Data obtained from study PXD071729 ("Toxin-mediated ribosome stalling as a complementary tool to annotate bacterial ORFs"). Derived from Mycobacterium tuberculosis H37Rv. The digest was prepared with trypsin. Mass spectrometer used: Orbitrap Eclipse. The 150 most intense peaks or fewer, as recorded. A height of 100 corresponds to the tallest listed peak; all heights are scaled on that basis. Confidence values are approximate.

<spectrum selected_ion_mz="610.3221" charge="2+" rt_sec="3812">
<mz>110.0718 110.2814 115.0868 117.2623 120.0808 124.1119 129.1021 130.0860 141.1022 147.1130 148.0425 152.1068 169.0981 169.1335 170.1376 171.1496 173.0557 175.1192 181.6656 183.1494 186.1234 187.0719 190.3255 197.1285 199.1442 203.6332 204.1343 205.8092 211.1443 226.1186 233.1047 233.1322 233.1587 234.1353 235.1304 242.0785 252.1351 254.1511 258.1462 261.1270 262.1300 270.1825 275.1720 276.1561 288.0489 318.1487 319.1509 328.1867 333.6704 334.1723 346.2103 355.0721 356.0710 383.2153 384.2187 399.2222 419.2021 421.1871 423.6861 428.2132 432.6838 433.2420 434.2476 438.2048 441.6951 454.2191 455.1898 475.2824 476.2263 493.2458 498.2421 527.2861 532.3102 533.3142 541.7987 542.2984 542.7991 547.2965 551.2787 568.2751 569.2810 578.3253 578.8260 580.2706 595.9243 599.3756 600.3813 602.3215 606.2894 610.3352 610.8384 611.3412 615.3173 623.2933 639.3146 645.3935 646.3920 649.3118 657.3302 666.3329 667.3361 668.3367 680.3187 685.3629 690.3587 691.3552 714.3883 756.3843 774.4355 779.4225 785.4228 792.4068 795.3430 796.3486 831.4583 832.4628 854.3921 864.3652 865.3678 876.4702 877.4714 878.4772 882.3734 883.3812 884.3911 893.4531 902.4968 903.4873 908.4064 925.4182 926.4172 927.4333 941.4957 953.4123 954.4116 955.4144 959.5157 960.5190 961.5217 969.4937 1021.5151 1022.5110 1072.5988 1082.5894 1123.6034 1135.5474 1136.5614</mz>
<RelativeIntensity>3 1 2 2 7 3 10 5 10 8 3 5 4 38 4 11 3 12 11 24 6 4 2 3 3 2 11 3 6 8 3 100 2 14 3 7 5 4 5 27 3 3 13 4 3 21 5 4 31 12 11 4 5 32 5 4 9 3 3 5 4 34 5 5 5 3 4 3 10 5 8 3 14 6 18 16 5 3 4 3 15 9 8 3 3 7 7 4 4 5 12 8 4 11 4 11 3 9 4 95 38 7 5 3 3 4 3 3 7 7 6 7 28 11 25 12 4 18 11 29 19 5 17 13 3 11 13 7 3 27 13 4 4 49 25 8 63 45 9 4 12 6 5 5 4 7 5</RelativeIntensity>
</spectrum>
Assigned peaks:
* 147.1130 = y1
* 204.1343 = y2
* 275.1720 = y3
* 346.2103 = y4
* 433.2420 = y5
* 532.3102 = y6
* 645.3935 = y7
* 774.4355 = y8
* 831.4583 = y9
* 902.4968 = y10
* 959.5157 = y11
* 1072.5988 = y12
* 261.1270 = b2
* 318.1487 = b3
* 129.1021 = y1-H2O
* 130.0860 = y1-NH3
* 186.1234 = y2-H2O
* 258.1462 = y3-NH3
* 197.1285 = b2-CH4SO
* 254.1511 = b3-CH4SO
* 233.1322 = a2
* 578.3253 = parent-CH4SO++
* 399.2222 = internal GELV
* 234.1353 = a2 isotope
* 262.1300 = b2 isotope
* 319.1509 = b3 isotope
* 434.2476 = y5 isotope
* 533.3142 = y6 isotope
* 578.8260 = parent-CH4SO++ isotope
* 646.3920 = y7 isotope
* 832.4628 = y9 isotope
* 960.5190 = y11 isotope
* 961.5217 = y11 2nd isotope
First choice: M[Oxidation]IGAGELVSAAGK
How sure: secure
Could also be: none close
Modified residues: oxidation on M1
Chemical formula: C51H90N14O18S
Precursor error: +1.5 ppm
Explained intensity: 33%
From protein: Probable cystathionine beta-synthase Rv1077 (cbs, P9WP51)
Location: 416-428
Measured neutral mass: 1218.630 Da
Apparently also in the isolation window: RFDGFGDSAPIPADHAR, charge 3, m/z 610.30; its peaks: y1 175.1192, y3 383.2153, b3 419.2021, b4 476.2263, y4 498.2421, y5 569.2810, b5 623.2933, y6 666.3329, b6 680.3187, b7 795.3430, y8 876.4702, b8 882.3734, b9 953.4123